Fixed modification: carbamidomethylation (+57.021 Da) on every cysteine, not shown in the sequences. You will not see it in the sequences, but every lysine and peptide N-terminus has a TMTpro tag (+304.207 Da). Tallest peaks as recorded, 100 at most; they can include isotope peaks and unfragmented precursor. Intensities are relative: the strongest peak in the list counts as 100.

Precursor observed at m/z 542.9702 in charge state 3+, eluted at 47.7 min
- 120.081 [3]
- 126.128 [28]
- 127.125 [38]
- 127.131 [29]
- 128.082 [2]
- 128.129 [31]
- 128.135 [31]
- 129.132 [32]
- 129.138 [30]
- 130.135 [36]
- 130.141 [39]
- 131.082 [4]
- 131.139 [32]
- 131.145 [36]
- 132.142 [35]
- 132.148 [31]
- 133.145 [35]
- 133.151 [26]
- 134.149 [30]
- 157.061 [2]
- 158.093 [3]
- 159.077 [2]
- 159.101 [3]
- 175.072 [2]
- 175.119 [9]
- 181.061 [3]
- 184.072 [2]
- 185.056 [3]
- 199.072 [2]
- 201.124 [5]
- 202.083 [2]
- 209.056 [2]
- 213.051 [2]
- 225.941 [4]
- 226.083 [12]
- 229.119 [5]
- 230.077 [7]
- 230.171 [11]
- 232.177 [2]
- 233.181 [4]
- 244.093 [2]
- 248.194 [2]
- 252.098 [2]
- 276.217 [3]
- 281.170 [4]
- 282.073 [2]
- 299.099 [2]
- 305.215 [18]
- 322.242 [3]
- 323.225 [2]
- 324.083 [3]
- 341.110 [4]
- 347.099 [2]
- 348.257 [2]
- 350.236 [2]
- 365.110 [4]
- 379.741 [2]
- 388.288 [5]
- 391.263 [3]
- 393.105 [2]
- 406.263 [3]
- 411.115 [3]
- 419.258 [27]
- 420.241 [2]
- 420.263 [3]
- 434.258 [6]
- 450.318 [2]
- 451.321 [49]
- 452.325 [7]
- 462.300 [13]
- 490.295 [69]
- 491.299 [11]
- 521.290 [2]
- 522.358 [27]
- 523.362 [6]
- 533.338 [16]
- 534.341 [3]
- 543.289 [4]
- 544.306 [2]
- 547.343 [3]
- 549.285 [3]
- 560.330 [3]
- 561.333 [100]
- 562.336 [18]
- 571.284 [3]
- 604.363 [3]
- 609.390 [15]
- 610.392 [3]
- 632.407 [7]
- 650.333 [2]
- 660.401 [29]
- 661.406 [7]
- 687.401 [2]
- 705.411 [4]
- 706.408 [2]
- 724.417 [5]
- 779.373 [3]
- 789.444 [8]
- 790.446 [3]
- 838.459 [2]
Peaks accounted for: 451.321 y1 +K; 522.358 y2 +A; 609.390 y3 +S; 724.417 y4 +D; 838.459 y5 +N; 419.258 b1 +N; 490.295 b2 +A; 561.333 b3 +A; 660.401 b4 +V; 789.444 b5 +E; 706.408 y4-H2O; 391.263 a1; 462.300 a2; 533.338 a3; 632.407 a4; 131.082 internal SA-CO; 159.077 internal SA; 201.124 internal VE-CO; 202.083 internal ND-CO; 226.083 internal EN-H2O; 229.119 internal VE; 230.077 internal ND; 244.093 internal EN; 305.215 tag ion; 126.128 reporter ion; 127.125 reporter ion; 127.131 reporter ion; 128.129 reporter ion; 128.135 reporter ion; 129.132 reporter ion; 129.138 reporter ion; 130.135 reporter ion; 130.141 reporter ion; 131.139 reporter ion; 131.145 reporter ion; 132.142 reporter ion; 132.148 reporter ion; 133.145 reporter ion; 133.151 reporter ion; 134.149 reporter ion; 420.263 b1 13C; 452.325 y1 13C; 491.299 b2 13C; 523.362 y2 13C; 534.341 a3 13C; 562.336 b3 13C; 610.392 y3 13C; 661.406 b4 13C; 790.446 b5 13C
Interpretation: NAAVENDSAK
Match confidence: 99%
Formula: C56[13C]14H117N15[15N]4O24
Share of listed intensity explained: 86%
Backbone bonds with an ion: 9 of 9
Taxon: Rattus norvegicus
Observed mass: 1625.889 Da

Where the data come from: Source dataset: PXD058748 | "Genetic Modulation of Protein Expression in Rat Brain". Taxon: Rattus norvegicus. Experimental condition: material: whole brain. Peptides were generated by digestion with trypsin. Fragmentation: HCD; instrument: Orbitrap Fusion.